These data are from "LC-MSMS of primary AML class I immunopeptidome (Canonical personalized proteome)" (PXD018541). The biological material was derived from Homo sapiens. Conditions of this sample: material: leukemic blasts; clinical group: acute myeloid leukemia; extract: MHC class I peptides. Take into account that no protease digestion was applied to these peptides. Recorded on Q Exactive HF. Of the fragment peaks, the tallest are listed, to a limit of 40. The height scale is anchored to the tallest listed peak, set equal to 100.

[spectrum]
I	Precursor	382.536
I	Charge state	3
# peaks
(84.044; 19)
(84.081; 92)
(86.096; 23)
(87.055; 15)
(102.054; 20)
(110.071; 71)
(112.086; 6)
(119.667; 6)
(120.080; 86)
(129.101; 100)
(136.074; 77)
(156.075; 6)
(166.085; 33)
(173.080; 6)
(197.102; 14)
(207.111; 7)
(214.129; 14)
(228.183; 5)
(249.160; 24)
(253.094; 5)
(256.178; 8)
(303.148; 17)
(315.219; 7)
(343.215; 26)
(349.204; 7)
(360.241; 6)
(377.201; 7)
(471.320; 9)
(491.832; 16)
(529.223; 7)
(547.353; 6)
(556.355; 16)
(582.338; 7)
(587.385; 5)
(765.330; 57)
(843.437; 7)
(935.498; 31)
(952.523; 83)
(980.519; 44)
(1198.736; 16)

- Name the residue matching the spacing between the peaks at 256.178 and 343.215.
  gap=87.037; residue=serine (S); residue mass=87.032

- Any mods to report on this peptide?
  No, none to report.

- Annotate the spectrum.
  84.044,imm E-H2O
84.081,imm K-NH3
102.054,imm E
110.071,imm H
112.086,imm R-NH3
120.080,b2-NH3++
166.085,y1
228.183,a2
256.178,b2
303.148,y2
315.219,a3
343.215,b3
471.320,b4
529.223,y4-NH3
582.338,b5-H2O
843.437,b7
980.519,b8

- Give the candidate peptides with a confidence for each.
  1) RVSKEQDHF, 99%

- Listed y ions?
  y1 and y2.

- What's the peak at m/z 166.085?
  Peak m/z 166.085 -> y1: the last residue (F), charge 1+.